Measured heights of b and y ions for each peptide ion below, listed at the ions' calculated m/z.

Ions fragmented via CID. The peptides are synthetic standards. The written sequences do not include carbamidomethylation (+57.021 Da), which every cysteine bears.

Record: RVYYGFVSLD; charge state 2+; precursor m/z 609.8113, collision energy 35
[247.13,12] y2
[334.16,23] y3
[419.24,12] b3
[433.23,23] y4
[443.23,23] b7²⁺
[486.75,35] b8²⁺
[543.29,38] b9²⁺
[580.30,8] y5
[582.30,15] b4
[637.32,8] y6
[639.32,4] b5
[786.39,31] b6
[800.38,12] y7
[885.46,100] b7
[972.49,46] b8

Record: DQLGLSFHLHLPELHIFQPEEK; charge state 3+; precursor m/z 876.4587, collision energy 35
[276.16,8] y2
[357.18,6] b3
[405.20,2] y3
[414.20,4] b4
[502.25,41] y4
[514.26,12] y8²⁺
[527.28,6] b5
[570.81,20] y9²⁺
[574.80,6] b10²⁺
[614.31,8] b6
[630.31,8] y5
[631.34,12] b11²⁺
[635.33,2] y10²⁺
[679.86,2] b12²⁺
[683.85,86] y11²⁺
[740.40,35] y12²⁺
[744.39,27] b13²⁺
[761.38,6] b7
[777.38,61] y6
[800.93,31] b14²⁺
[808.93,27] y13²⁺
[865.47,27] y14²⁺
[869.46,12] b15²⁺
[890.46,31] y7
[898.44,8] b8
[926.00,53] b16²⁺
[934.00,41] y15²⁺
[999.53,20] b17²⁺
[1007.53,41] y16²⁺
[1011.53,12] b9
[1027.52,24] y8
[1051.05,100] y17²⁺
[1063.56,59] b18²⁺
[1107.59,27] y18²⁺
[1140.60,8] y9
[1148.58,20] b10
[1176.61,65] b20²⁺
[1192.64,86] y20²⁺
[1241.13,4] b21²⁺
[1261.67,47] b11
[1269.65,2] y10
[1366.70,37] y11
[1479.78,4] y12
[1487.76,6] b13
[1600.85,4] b14
[1616.84,4] y13

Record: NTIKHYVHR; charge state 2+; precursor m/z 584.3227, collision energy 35
[175.12,14] y1
[216.10,8] b2
[312.18,14] y2
[329.18,14] b3
[356.19,12] y5²⁺
[379.20,4] b6²⁺
[411.25,16] y3
[420.24,12] y6²⁺
[428.74,8] b7²⁺
[476.78,28] y7²⁺
[497.27,12] b8²⁺
[527.30,20] y8²⁺
[574.31,30] y4
[594.34,2] b5
[711.37,100] y5
[757.40,8] b6
[839.46,34] y6
[856.47,6] b7
[952.55,6] y7
[993.53,20] b8

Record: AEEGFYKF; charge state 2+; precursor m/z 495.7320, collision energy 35
[166.09,55] y1
[201.09,42] b2
[294.18,23] y2
[302.66,3] y4²⁺
[330.13,20] b3
[331.17,5] y5²⁺
[387.15,6] b4
[395.69,11] y6²⁺
[413.19,100] b7²⁺
[457.24,29] y3
[460.21,11] y7²⁺
[534.22,15] b5
[604.31,17] y4
[661.33,60] y5
[697.28,37] b6
[790.38,84] y6
[825.38,88] b7
[919.42,2] y7

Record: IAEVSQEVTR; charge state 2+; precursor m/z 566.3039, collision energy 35
[175.12,6] y1
[185.13,17] b2
[276.17,22] y2
[314.17,31] b3
[360.19,4] y6²⁺
[375.24,15] y3
[413.24,27] b4
[474.24,21] y8²⁺
[500.27,8] b5
[504.28,22] y4
[509.76,7] y9²⁺
[628.33,7] b6
[632.34,25] y5
[719.37,100] y6
[757.37,7] b7
[818.44,42] y7
[856.44,11] b8
[947.48,42] y8
[957.49,6] b9
[1018.52,8] y9

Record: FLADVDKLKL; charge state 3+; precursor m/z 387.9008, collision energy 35
[261.16,10] b2
[358.24,7] y6²⁺
[415.75,2] y7²⁺
[447.22,2] b4
[451.75,100] b8²⁺
[507.81,17] y9²⁺

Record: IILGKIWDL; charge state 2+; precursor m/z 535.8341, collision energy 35
[227.18,32] b2
[247.13,5] y2
[340.26,6] b3
[397.28,1] b4
[422.75,5] y7²⁺
[433.21,4] y3
[470.29,17] b8²⁺
[479.29,4] y8²⁺
[525.38,2] b5
[546.29,1] y4
[638.46,4] b6
[674.39,2] y5
[731.41,19] y6
[824.54,10] b7
[844.49,100] y7
[939.57,9] b8
[957.58,1] y8

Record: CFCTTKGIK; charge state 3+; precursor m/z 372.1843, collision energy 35
[147.11,12] y1
[223.16,3] y4²⁺
[260.20,2] y2
[273.68,9] y5²⁺
[308.11,14] b2
[317.22,20] y3
[324.21,43] y6²⁺
[399.67,1] b6²⁺
[404.22,100] y7²⁺
[428.18,10] b7²⁺
[445.31,10] y4
[468.14,5] b3
[477.76,45] y8²⁺
[484.72,12] b8²⁺
[546.36,4] y5
[569.18,3] b4
[647.41,3] y6
[798.33,1] b6
[855.35,5] b7